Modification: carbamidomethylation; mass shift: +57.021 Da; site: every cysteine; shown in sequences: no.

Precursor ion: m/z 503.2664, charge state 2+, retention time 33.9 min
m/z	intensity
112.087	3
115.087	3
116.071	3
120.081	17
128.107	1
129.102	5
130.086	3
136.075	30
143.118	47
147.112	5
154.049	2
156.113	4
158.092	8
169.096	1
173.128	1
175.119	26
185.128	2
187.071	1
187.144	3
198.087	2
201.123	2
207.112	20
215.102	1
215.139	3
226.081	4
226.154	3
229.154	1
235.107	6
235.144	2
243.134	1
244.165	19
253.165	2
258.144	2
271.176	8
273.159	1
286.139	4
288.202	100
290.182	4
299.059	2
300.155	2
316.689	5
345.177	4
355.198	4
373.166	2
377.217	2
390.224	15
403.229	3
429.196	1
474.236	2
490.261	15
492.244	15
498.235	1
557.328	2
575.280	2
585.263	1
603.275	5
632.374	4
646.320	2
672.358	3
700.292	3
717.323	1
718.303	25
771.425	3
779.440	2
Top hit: AYVDALEPK (confidence 0.99)
Chemical formula: C46H72N10O15; Calculated mass: 1004.5179 Da; Precursor mass error: +0.4 ppm; Matched intensity: 23%; Protein match: Triosephosphate isomerase/glyceraldehyde-3-phosphate dehydrogenase (TPI-GapC3, Q9LE93); Precursor neutral mass: 1004.518 Da
Fragment ions:
136.075 → imm. Y
207.112 → a2+
244.165 → y2+
235.107 → b2+
129.102 → y1-H2O+
147.112 → y1+
355.198 → y3-H2O+
286.139 → internal-VDA
672.358 → y6+
226.154 → y2-H2O+
771.425 → y7+
130.086 → y1-NH3+
300.155 → internal-DAL
557.328 → y5+
429.196 → internal-DALE

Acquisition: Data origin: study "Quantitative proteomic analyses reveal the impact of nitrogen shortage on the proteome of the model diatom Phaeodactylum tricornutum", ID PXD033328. The sample comes from Phaeodactylum tricornutum. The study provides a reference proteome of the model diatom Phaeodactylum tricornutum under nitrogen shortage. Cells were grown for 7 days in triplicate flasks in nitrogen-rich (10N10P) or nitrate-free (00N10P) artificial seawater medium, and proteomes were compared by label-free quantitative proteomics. Conditions of this sample: strain: Pt1 CCMP2561; material: cells; time: 7 days. Digestion was done with trypsin. The instrument was Q Exactive HF, and the fragmentation method was HCD.